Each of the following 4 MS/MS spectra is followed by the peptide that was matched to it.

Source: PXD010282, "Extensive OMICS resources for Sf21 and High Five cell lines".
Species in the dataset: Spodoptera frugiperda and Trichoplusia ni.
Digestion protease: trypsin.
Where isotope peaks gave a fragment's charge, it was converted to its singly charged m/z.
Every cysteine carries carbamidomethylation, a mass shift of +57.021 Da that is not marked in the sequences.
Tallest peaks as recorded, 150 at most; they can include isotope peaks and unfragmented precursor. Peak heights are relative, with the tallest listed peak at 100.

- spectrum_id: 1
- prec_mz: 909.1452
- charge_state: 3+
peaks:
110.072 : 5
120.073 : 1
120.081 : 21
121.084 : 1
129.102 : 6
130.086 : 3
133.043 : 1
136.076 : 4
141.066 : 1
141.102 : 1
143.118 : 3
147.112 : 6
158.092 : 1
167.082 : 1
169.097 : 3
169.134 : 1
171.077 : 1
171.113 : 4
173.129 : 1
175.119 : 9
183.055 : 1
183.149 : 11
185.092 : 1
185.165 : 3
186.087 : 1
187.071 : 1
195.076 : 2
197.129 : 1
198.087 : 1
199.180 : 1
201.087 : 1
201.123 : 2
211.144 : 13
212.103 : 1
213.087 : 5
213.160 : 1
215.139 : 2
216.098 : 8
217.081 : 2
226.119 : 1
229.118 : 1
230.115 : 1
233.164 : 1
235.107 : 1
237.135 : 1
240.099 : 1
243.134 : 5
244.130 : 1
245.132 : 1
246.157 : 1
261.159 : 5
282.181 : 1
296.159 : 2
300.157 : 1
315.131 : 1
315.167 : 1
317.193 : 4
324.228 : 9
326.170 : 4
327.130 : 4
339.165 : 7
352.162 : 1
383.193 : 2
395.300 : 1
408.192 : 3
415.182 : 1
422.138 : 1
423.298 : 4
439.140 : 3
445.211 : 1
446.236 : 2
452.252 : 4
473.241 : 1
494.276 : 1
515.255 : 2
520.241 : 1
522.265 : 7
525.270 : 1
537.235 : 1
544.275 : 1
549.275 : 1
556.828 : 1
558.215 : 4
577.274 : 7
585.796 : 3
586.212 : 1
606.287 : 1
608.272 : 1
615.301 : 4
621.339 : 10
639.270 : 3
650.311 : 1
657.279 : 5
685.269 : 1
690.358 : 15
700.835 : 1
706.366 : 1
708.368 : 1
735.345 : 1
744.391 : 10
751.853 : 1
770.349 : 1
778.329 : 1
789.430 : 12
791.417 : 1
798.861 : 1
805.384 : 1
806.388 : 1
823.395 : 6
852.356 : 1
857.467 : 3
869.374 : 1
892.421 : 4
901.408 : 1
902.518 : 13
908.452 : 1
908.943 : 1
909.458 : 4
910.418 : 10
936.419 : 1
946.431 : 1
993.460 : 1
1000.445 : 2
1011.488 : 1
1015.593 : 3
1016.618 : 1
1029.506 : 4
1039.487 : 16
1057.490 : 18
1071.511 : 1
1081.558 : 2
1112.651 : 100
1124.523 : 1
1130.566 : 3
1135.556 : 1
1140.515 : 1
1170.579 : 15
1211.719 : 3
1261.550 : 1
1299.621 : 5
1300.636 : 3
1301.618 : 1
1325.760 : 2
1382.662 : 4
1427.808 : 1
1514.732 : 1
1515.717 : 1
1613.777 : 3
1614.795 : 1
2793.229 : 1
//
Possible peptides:
1. AVVDHVSDSFLETNVPLLVLMEAAR (very high)
Fragment assignments: 1112.651 y10, 120.081 imm F, 1057.490 b10, 1039.487 b10-H2O, 690.358 y6, 1170.579 b11, 902.518 y8, 211.144 int(PL), 789.430 y7, 183.149 int(PL-CO), 621.339 b6, 175.119 y1, 324.228 int(PLL), 216.098 int(TN), 522.265 b5, 577.274 y5, 823.395 b8, 261.159 int(FL), 110.072 imm H, 1299.621 b12, 243.134 int(LE), 171.113 b2, 1029.506 a10, 317.193 y3, 423.298 int(VPLL), 1382.662 b13-H2O, 892.421 b9-H2O, 185.165 int(LV-CO), 1300.636 b12 isotope, 143.118 a2, 1613.777 b15, 585.796 b11²⁺, 1015.593 y9, 1211.719 y11, 1325.760 y12, 215.139 int(LE-CO), 446.236 y4, 315.167 int(TNV), 233.164 int(FL-CO), 197.129 int(VP), 158.092 y1-NH3, 245.132 int(LM), 213.160 int(LV), 520.241 b10-H2O²⁺, 352.162 int(VDH), 494.276 a5, 708.368 b7, 556.828 y10²⁺, 201.087 int(EA), 473.241 int(VLME), 237.135 int(HV), 246.157 y2, 805.384 b8-H2O, 169.134 int(VP-CO), 235.107 int(SF), 700.835 b13²⁺, 121.084 imm F isotope, 445.211 int(LMEA), 650.311 b12²⁺, 198.087 int(TN-H2O)

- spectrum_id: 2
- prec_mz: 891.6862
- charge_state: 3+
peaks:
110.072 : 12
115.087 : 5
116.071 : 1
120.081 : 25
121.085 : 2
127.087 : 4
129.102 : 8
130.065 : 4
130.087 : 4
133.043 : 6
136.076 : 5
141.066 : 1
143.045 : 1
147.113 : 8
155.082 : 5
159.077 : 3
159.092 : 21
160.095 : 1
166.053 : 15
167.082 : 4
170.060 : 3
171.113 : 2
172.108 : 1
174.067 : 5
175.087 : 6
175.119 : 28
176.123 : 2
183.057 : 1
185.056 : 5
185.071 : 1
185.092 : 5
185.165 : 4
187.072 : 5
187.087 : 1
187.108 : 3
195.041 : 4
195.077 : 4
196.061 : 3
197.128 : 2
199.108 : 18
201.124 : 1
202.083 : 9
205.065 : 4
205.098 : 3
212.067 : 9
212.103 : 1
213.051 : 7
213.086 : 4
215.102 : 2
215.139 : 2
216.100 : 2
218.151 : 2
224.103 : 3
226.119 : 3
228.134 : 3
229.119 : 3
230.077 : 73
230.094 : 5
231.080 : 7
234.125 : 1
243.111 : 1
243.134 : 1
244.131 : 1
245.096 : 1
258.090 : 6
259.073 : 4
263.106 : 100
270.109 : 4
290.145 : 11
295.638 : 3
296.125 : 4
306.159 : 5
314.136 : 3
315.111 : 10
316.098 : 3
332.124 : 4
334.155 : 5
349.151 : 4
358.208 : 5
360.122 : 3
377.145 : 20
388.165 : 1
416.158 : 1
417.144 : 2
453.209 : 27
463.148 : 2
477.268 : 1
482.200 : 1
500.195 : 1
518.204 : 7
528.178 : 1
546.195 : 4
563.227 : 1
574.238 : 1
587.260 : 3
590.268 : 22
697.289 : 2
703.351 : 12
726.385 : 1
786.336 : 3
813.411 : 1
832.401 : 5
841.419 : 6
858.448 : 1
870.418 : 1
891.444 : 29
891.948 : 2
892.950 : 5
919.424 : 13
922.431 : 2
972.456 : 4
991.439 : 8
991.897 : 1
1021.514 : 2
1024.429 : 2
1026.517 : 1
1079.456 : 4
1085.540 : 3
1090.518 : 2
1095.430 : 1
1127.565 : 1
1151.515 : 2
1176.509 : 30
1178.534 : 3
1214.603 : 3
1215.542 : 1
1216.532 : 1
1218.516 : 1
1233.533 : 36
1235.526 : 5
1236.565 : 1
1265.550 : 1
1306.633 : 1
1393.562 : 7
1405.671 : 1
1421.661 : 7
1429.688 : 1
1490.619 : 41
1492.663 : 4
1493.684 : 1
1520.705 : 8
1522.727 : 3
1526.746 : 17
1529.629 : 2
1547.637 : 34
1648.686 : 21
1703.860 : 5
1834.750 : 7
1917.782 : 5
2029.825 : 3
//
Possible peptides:
1. DNFWEM(+15.99)GETGPCGPCSELHYDR (very high)
Fragment assignments: 230.077 b2, 1490.619 y12, 1233.533 y10, 1547.637 y13, 1176.509 y9, 175.119 y1, 453.209 y3, 120.081 imm F, 590.268 y4, 159.092 imm W, 1648.686 y14, 377.145 b3, 919.424 y7, 703.351 y5, 110.072 imm H, 290.145 y2, 315.111 int(GPC), 202.083 a2, 212.067 b2-H2O, 213.051 b2-NH3, 1393.562 y11, 231.080 b2 isotope, 1834.750 y16, 258.090 int(PC), 133.043 imm C(cam), 1917.782 y17-CH4SO, 306.159 int(FW-CO), 136.076 imm Y, 334.155 int(FW), 155.082 int(GP), 187.072 int(GE), 832.401 y6, 230.094 int(PC-CO), 1079.456 y8, 349.151 a3, 546.195 b4-NH3, 205.065 int(M(+15.99)G), 127.087 int(GP-CO), 295.638 y4²⁺, 159.077 int(TG), 360.122 b3-NH3, 176.123 y1 isotope, 215.139 int(EL-CO), 121.085 imm F isotope, 697.289 y11²⁺, 1529.629 y13-H2O, 463.148 int(EM(+15.99)GE), 563.227 b4, 160.095 imm W isotope, 243.134 int(EL), 416.158 int(HYD), 141.066 int(TG-H2O)

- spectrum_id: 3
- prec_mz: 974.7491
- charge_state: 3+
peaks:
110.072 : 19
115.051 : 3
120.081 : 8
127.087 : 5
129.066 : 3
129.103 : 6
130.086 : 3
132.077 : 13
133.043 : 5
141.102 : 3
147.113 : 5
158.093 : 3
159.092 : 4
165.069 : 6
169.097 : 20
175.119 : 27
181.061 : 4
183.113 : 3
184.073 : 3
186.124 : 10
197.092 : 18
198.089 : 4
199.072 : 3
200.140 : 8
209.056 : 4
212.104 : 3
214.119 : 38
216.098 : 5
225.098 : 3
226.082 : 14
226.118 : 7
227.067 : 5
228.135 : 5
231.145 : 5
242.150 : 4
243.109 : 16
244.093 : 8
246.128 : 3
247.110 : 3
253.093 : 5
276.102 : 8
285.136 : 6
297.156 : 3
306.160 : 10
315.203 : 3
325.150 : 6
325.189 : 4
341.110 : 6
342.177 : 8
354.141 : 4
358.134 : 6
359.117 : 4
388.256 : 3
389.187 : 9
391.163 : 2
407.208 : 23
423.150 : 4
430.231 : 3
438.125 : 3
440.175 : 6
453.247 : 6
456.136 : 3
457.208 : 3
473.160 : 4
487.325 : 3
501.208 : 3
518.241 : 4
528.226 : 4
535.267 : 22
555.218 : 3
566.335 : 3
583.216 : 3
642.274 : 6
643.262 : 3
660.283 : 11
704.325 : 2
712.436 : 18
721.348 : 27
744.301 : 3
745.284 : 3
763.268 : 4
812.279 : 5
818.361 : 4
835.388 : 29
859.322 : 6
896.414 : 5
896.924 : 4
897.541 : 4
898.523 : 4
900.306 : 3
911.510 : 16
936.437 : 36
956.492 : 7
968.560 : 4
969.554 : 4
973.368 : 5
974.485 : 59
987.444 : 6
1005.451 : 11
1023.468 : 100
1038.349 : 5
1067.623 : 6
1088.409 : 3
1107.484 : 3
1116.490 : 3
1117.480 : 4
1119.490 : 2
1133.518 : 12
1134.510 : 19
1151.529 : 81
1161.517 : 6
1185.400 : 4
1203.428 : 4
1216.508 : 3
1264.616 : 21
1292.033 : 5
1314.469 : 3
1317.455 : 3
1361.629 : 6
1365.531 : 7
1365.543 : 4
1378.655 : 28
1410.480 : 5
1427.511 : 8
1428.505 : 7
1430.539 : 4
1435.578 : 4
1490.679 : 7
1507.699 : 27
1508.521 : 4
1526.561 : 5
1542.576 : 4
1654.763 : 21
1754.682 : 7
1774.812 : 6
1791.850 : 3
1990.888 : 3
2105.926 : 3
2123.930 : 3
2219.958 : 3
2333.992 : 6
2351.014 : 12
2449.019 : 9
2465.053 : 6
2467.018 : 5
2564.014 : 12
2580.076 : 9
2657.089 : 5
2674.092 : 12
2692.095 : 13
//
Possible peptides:
1. VNQDDNNDTDHFENIQSTNWQTMR (very high)
Fragment assignments: 1023.468 y8, 1151.529 y9, 214.119 b2, 936.437 y7, 835.388 y6, 1378.655 y11, 175.119 y1, 1507.699 y12, 721.348 y5, 407.208 y3, 535.267 y4, 1654.763 y13, 1264.616 y10, 1134.510 y9-NH3, 110.072 imm H, 197.092 b2-NH3, 243.109 int(NQ), 2692.095 y22-NH3, 2351.014 y19, 1133.518 y9-H2O, 1005.451 y8-H2O, 306.160 y2, 186.124 a2, 2449.019 y20-NH3, 244.093 int(QD), 200.140 int(NI-CO), 120.081 imm F, 342.177 b3, 1490.679 y12-NH3, 1754.682 b15-NH3, 2333.992 y19-NH3, 358.134 int(NQD), 440.175 b4-NH3, 285.136 int(HF), 325.150 b3-NH3, 1774.812 y14-NH3, 1361.629 y11-NH3, 896.414 y14²⁺, 216.098 int(QS), 228.135 int(NI), 253.093 int(DH), 518.241 y4-NH3, 242.150 int(IQ), 198.089 int(QS-H2O), 159.092 imm W, 818.361 y6-NH3, 473.160 int(NQDD), 354.141 int(TDH), 430.231 int(IQST), 501.208 int(TDHF), 2219.958 y18-NH3, 225.098 int(DH-CO), 158.093 y1-NH3, 1990.888 y16-NH3, 457.208 b4, 704.325 y5-NH3, 391.163 int(FEN)

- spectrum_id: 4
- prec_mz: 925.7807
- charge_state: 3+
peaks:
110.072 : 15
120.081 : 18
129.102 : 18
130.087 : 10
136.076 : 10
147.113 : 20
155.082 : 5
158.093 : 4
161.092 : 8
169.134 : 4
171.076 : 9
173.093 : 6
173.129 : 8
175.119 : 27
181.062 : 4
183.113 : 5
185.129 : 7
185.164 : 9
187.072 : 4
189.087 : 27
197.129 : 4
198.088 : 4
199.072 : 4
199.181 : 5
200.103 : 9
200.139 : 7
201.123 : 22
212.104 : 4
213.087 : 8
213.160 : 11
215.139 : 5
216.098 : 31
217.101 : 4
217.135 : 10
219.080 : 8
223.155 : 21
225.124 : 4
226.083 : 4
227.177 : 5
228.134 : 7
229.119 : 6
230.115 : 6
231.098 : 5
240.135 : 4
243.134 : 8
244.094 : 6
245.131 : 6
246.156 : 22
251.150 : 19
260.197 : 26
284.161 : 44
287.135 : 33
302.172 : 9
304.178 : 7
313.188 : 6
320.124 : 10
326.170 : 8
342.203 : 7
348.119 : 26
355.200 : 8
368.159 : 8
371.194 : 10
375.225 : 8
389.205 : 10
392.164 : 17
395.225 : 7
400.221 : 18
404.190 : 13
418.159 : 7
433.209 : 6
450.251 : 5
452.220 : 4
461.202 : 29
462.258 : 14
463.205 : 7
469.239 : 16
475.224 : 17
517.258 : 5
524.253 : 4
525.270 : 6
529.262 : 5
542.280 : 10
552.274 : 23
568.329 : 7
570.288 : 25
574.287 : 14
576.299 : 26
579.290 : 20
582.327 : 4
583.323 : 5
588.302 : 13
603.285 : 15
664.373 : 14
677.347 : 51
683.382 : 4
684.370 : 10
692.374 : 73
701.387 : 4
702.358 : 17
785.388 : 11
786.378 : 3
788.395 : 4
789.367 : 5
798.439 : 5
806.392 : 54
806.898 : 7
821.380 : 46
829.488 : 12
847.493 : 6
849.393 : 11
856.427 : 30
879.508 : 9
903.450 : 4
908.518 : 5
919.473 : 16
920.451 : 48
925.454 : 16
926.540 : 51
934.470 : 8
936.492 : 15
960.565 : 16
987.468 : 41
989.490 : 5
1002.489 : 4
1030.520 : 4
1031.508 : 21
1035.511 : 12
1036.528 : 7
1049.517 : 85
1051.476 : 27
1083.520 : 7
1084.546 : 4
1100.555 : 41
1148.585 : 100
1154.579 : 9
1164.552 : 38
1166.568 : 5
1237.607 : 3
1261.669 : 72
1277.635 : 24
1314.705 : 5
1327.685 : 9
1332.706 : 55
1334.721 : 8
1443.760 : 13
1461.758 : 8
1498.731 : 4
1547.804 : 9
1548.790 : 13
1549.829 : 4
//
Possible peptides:
1. HIAQELPFM(+15.99)ATENIIMAM(+15.99)VQAGGDR (high)
Fragment assignments: 692.374 b6, 806.392 b14²⁺, 1100.555 y11-CH4SO, 987.468 y10-CH4SO, 1164.552 y11, 856.427 y9-CH4SO, 1051.476 y10, 175.119 y1, 1277.635 y12, 223.155 a2, 579.290 b5, 251.150 b2, 120.081 imm F, 392.164 int(PFM(+15.99)), 702.358 y7, 475.224 y5, 919.473 b8-NH3, 603.285 y6, 936.492 b8, 110.072 imm H, 404.190 y4, 785.388 y8-CH4SO, 849.393 y8, 371.194 int(QEL), 1327.685 y13-CH4SO, 1154.579 b10, 806.898 b14²⁺ isotope, 1083.520 b9, 304.178 b3-H2O, 463.205 int(PFM(+15.99)A), 313.188 int(IAQ), 450.251 b4, 158.093 y1-NH3, 1237.607 b11-H2O